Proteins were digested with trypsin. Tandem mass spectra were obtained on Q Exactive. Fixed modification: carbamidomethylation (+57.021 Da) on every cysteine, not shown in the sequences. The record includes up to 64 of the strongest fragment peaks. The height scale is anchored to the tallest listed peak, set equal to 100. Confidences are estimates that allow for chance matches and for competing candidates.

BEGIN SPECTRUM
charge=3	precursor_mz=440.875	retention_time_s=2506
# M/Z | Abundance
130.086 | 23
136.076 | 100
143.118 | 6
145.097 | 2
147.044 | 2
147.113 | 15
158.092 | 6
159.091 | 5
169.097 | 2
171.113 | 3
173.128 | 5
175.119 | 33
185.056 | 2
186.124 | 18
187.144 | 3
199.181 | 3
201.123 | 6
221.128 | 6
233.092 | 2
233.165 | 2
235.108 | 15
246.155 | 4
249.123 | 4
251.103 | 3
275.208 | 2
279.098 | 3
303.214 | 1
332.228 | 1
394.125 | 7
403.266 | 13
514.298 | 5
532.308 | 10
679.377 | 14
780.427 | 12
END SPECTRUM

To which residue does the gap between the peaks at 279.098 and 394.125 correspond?
The difference is 115.027, which corresponds to aspartate (D), residue mass 115.027.

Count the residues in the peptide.
Number of residues: 11.

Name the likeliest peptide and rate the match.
{"YDDFTFEAGKK": "99%"}

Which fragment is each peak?
136.076 = imm Y, 130.086 = y1-NH3+, 186.124 = internal GK, 147.113 = y1+, 679.377 = y6+, 403.266 = y4+, 780.427 = y7+, 532.308 = y5+, 394.125 = b3+, 221.128 = internal FT-CO, 514.298 = y5-H2O+, 249.123 = internal FT, 251.103 = a2+, 279.098 = b2+, 275.208 = y2+, 332.228 = y3+